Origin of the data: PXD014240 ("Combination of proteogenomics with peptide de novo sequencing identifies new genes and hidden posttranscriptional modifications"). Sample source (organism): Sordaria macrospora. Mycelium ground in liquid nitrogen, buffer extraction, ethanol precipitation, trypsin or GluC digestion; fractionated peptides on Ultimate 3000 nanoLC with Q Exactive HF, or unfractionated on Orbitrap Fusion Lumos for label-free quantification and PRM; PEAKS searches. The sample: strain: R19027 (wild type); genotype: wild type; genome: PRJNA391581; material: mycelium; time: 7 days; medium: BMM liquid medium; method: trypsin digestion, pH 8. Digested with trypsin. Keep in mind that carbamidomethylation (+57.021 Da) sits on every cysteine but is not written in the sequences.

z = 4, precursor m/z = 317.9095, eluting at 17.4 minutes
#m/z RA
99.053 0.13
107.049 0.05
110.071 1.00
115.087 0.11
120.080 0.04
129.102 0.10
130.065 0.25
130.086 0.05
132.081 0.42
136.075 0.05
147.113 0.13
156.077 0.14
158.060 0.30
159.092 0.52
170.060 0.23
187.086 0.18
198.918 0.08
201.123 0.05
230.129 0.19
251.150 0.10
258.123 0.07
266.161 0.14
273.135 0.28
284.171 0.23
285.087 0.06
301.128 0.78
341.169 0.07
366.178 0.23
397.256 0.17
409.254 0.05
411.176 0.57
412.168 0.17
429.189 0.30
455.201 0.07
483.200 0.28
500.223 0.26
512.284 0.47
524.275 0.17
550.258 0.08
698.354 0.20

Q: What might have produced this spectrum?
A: HYQAAWDLHK
Reliability: 99%

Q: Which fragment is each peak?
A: imm. H 110.071; y1-18 129.102; y1-17 130.086; imm. Y 136.075; y1 147.113; imm. W 159.092; internal AW-28 230.129; internal LH 251.150; internal AW 258.123; y2-18 266.161; a2 273.135; y2 284.171; b2 301.128; y5-17^2+ 341.169; internal DLH 366.178; y3 397.256; b3-18 411.176; b3 429.189; b4-17 483.200; b4 500.223; y4 512.284; y5 698.354